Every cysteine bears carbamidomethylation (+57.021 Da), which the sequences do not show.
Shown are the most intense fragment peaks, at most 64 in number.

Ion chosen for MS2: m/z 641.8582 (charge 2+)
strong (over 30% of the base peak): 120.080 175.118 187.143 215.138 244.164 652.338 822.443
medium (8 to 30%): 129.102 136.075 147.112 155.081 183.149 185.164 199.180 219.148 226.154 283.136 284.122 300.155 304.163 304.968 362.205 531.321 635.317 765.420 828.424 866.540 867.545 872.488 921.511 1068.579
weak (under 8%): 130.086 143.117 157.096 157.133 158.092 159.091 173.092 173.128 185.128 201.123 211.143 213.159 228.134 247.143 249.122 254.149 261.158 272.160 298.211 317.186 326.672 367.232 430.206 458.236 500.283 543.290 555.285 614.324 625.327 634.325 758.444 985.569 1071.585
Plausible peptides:
  TLFVGLPPPADR (confidence 99%)
Elemental formula: C60H95N15O16
Theoretical neutral mass: 1281.7081 Da
Mass error: -4.9 ppm
Explained intensity: 60%
Bonds covered: 8 of 11
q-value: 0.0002
Neutral mass: 1281.702 Da
Fragment assignments:
175.118,y1+ +R
458.236,y4+ +PAD
555.285,y5+ +P
652.338,y6+ +P
326.672,y6++
765.420,y7+ +L
822.443,y8+ +G
921.511,y9+ +V
1068.579,y10+ +F
215.138,b2+ +TL
362.205,b3+ +F
158.092,y1-NH3+
634.325,y6-H2O+
635.317,y6-NH3+
500.283,b5-H2O+
187.143,a2+
129.102,int(VG-CO)
157.096,int(VG)
183.149,int(LP-CO)
211.143,int(LP)
219.148,int(FV-CO)
247.143,int(FV)
261.158,int(LF)
284.122,int(PAD)
304.163,int(FVG)
367.232,int(VGLP)
120.080,imm. F

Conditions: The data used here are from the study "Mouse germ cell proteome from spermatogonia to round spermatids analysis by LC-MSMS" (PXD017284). The sample originates from Mus musculus. Experimental condition: material: male germ cells; fraction: fraction 4. Enzymatic digestion was performed using trypsin. Instrument and fragmentation method: Q Exactive HF, HCD.